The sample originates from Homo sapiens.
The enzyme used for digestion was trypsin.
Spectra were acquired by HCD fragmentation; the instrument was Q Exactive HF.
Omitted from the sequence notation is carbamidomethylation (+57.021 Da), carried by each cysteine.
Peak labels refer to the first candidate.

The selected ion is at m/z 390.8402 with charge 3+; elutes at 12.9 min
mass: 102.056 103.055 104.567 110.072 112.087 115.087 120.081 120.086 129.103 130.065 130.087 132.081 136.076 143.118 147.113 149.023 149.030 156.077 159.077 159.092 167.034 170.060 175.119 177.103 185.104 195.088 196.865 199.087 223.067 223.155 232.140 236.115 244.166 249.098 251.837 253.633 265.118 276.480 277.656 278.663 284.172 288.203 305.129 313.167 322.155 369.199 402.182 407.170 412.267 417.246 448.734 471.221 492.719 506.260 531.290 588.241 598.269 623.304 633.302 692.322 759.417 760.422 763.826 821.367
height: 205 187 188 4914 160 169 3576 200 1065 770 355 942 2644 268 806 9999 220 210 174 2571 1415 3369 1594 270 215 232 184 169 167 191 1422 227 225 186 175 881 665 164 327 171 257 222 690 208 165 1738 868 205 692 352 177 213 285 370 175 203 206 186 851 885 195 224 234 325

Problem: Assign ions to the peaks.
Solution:
| m/z | ion |
|---|---|
| 175.119 | y1 +R |
| 232.140 | y2 +G |
| 369.199 | y3 +H |
| 185.104 | y3 2+ |
| 506.260 | y4 +H |
| 253.633 | y4 2+ |
| 692.322 | y6 +GE |
| 821.367 | y7 +E |
| 492.719 | y8 2+ +Y |
| 402.182 | y7-H2O 2+ |
| 322.155 | a2 |
| 102.056 | immonium E |
| 110.072 | immonium H |
| 112.087 | immonium R-NH3 |
| 136.076 | immonium Y |
| 159.092 | immonium W |

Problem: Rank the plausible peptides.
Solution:
1. WYEGEHHGR: near certain, 99%

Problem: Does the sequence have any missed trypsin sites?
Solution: No site was missed.

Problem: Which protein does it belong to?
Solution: Sorbin and SH3 domain-containing protein 1 (SORBS1, Q9BX66), residues 830 to 838; the same sequence is also encoded elsewhere (other genes: 1).

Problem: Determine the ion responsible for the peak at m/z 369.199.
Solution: The peak at m/z 369.199 is y3: the last 3 residues (HGR), charge 1+.

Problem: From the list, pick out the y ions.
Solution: y1, y2, y3, y4, y6, y7 and y8.